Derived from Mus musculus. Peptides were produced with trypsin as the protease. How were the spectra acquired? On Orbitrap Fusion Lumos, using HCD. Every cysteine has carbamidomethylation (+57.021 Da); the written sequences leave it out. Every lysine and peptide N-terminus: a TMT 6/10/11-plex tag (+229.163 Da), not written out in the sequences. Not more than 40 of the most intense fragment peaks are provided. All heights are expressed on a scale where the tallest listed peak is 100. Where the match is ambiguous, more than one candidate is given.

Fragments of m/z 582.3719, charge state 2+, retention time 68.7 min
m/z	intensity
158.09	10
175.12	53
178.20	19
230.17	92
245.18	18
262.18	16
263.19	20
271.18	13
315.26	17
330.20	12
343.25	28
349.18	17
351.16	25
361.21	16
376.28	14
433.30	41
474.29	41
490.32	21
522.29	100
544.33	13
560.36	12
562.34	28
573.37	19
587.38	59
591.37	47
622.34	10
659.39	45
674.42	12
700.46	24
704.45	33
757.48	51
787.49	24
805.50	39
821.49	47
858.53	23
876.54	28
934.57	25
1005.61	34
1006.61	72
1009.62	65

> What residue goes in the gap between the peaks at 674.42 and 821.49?
The spacing of 147.07 matches phenylalanine (F), whose residue mass is 147.07.

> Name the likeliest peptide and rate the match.
  LFTLTALR 0.99

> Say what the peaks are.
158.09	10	y1-17
175.12	53	y1
178.20	19	n/a
230.17	92	tag ion
245.18	18	n/a
262.18	16	n/a
263.19	20	n/a
271.18	13	y2-17
315.26	17	a1
330.20	12	n/a
343.25	28	b1
349.18	17	n/a
351.16	25	n/a
361.21	16	n/a
376.28	14	n/a
433.30	41	n/a
474.29	41	n/a
490.32	21	b2
522.29	100	n/a
544.33	13	n/a
560.36	12	n/a
562.34	28	n/a
573.37	19	n/a
587.38	59	n/a
591.37	47	b3
622.34	10	n/a
659.39	45	n/a
674.42	12	y6
700.46	24	n/a
704.45	33	b4
757.48	51	n/a
787.49	24	b5-18
805.50	39	b5
821.49	47	y7
858.53	23	b6-18
876.54	28	b6
934.57	25	n/a
1005.61	34	n/a
1006.61	72	n/a
1009.62	65	n/a

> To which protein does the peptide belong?
Glutamine--tRNA ligase (Qars1, Q8BML9), residues 516 to 523.